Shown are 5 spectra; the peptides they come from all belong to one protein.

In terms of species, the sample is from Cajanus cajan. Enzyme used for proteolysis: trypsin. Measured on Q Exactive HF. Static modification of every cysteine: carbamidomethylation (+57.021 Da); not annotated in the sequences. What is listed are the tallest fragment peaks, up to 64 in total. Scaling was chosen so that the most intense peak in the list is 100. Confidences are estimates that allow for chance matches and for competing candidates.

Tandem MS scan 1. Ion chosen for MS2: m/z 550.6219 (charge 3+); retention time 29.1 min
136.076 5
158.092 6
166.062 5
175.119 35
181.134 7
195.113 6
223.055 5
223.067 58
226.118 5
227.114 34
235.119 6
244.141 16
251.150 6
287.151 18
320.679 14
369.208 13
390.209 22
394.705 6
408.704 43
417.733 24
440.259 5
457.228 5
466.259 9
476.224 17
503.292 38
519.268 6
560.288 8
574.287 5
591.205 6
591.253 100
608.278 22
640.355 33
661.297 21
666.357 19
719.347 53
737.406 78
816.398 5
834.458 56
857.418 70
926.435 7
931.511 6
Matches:
1. FRGDDKPPPHLGASR: 0.99
Identified fragments:
591.253	b(5)
737.406	y(7)
834.458	y(8)
719.347	b(6)
408.704	b(7)++
503.292	y(5)
175.119	y(1)
640.355	y(6)
417.733	y(8)++
390.209	y(4)
287.151	b(2)-NH3
476.224	b(4)
244.141	y(2)-H2O
320.679	y(6)++
369.208	y(7)++
466.259	y(9)++
195.113	int PP
251.150	int HL
235.119	int PH
158.092	y(1)-NH3
931.511	y(9)
816.398	b(7)
457.228	b(8)++
574.287	b(10)++
Probably mixed in: SRPVPEMER, 2+, precursor 550.78. Ions: b(4) 440.259, y(5) 661.297, b(6) 666.357, y(7) 857.418, b(8) 926.435

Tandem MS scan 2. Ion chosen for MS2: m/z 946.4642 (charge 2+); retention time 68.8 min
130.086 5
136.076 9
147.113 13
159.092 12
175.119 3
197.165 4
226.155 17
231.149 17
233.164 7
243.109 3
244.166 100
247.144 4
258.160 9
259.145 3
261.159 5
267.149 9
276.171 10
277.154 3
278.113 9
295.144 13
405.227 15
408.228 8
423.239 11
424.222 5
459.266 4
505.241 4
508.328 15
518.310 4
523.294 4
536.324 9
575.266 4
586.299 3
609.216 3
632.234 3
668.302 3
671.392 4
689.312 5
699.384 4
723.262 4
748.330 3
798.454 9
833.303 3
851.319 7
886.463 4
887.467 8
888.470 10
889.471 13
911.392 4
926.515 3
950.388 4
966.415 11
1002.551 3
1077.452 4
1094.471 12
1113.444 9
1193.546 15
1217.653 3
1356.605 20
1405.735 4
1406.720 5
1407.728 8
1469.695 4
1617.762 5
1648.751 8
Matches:
1. KFFIYVQNYNESDPK: 0.99
Identified fragments:
244.166	y(2)
1356.605	y(11)
226.155	y(2)-H2O
508.328	a(4)
405.227	b(3)-H2O
1193.546	y(10)
295.144	int FF
147.113	y(1)
1094.471	y(9)
966.415	y(8)
423.239	b(3)
276.171	b(2)
536.324	b(4)
258.160	b(2)-H2O
267.149	int FF-CO
278.113	int NY
798.454	b(6)
136.076	imm Y
1648.751	b(13)
408.228	int FFI
233.164	int FI-CO
261.159	int FI
424.222	int FIY
130.086	y(1)-NH3
689.312	y(6)
699.384	b(5)
671.392	a(5)
1077.452	y(9)-NH3
575.266	y(5)
518.310	b(4)-H2O
505.241	int YVQN
1469.695	y(12)
523.294	int FIYV
926.515	b(7)
243.109	int QN
277.154	int IY
259.145	b(2)-NH3

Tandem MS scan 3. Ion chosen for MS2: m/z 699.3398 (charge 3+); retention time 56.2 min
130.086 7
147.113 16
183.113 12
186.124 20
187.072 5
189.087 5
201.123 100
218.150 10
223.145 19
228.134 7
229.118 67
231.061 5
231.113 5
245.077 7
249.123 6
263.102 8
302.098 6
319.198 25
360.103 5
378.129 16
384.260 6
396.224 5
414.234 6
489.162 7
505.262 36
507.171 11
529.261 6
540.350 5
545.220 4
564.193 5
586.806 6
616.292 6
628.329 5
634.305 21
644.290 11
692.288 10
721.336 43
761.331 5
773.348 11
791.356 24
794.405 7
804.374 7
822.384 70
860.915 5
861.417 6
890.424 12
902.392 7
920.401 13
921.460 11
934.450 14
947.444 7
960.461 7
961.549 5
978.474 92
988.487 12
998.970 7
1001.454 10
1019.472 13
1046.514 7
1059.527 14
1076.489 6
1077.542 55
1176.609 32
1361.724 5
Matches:
1. VEFDDEGKVVGVTSEGETAK: 0.99
Identified fragments:
201.123	a(2)
978.474	y(10)
822.384	y(8)
229.118	b(2)
1077.542	y(11)
721.336	y(7)
505.262	y(5)
1176.609	y(12)
319.198	y(3)
634.305	y(6)
186.124	int GK
378.129	int FDD
147.113	y(1)
934.450	y(18)++
1059.527	y(11)-H2O
920.401	b(8)
1019.472	b(9)
507.171	int EFDD
921.460	y(9)
1001.454	b(9)-H2O
218.150	y(2)
263.102	int FD
960.461	y(10)-H2O
804.374	y(8)-H2O
998.970	y(19)++
245.077	int DE
902.392	b(8)-H2O
130.086	y(1)-NH3
616.292	y(6)-H2O
861.417	y(17)++ M+1
414.234	int EGKV
302.098	int DEG
384.260	int GKVV
1361.724	y(14)
231.061	int DD
860.915	y(17)++
360.103	int DDE
187.072	int EG
189.087	int TS

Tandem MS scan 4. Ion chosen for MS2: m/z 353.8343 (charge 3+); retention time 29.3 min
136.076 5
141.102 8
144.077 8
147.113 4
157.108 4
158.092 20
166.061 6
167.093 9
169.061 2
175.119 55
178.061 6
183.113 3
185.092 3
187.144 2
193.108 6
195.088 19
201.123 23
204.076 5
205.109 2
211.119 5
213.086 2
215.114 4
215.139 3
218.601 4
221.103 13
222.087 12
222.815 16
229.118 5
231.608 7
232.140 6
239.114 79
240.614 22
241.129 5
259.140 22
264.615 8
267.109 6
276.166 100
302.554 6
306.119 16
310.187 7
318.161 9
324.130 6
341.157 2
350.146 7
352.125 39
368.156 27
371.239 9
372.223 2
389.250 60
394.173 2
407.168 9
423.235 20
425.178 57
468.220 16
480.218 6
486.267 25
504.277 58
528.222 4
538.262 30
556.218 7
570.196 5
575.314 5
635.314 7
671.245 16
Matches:
1. THEGMDLTR: 0.99
Identified fragments:
276.166	y(2)
239.114	b(2)
389.250	y(3)
504.277	y(4)
425.178	b(4)
175.119	y(1)
368.156	b(3)
486.267	y(4)-H2O
201.123	int DL-CO
259.140	y(2)-NH3
158.092	y(1)-NH3
306.119	int HEG-H2O
671.245	b(6)
221.103	b(2)-H2O
318.161	y(5)++
371.239	y(3)-H2O
407.168	b(4)-H2O
350.146	b(3)-H2O
556.218	b(5)
635.314	y(5)
324.130	int HEG
267.109	int HE
211.119	a(2)
229.118	int DL
528.222	a(5)
157.108	y(1)-H2O
215.139	int LT
187.144	int LT-CO
372.223	y(3)-NH3

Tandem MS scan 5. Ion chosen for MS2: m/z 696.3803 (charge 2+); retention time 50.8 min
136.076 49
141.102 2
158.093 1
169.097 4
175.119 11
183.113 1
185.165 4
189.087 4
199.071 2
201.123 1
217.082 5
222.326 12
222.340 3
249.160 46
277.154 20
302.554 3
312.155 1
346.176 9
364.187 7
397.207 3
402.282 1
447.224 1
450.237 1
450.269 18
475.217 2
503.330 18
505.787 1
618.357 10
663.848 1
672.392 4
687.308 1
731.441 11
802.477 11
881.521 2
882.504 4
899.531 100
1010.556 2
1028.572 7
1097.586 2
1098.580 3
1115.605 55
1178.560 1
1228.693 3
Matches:
1. YLSEPALDTVKR: 0.99
Identified fragments:
899.531	y(8)
1115.605	y(10)
136.076	imm Y
249.160	a(2)
277.154	b(2)
450.269	y(8)++
503.330	y(4)
731.441	y(6)
802.477	y(7)
175.119	y(1)
618.357	y(5)
346.176	b(3)-H2O
364.187	b(3)
1028.572	y(9)
217.082	int SE
882.504	y(8)-NH3
169.097	int PA
189.087	int SE-CO
1228.693	y(11)
397.207	int PALD
1098.580	y(10)-NH3
475.217	b(4)-H2O
199.071	int SE-H2O
141.102	int PA-CO
1097.586	y(10)-H2O
881.521	y(8)-H2O
1010.556	y(9)-H2O
201.123	int LS
402.282	y(3)
505.787	y(9)-H2O++
183.113	int LS-H2O
158.093	y(1)-NH3

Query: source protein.
Guanosine nucleotide diphosphate dissociation inhibitor (KK1_021077, A0A151UC16).

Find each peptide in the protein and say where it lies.
FRGDDKPPPHLGASR (55-69), KFFIYVQNYNESDPK (141-155), THEGMDLTR (156-164), YLSEPALDTVKR (196-207), VEFDDEGKVVGVTSEGETAK (258-277).

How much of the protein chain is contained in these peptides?
Covered: 71 of 444 residues = 16%.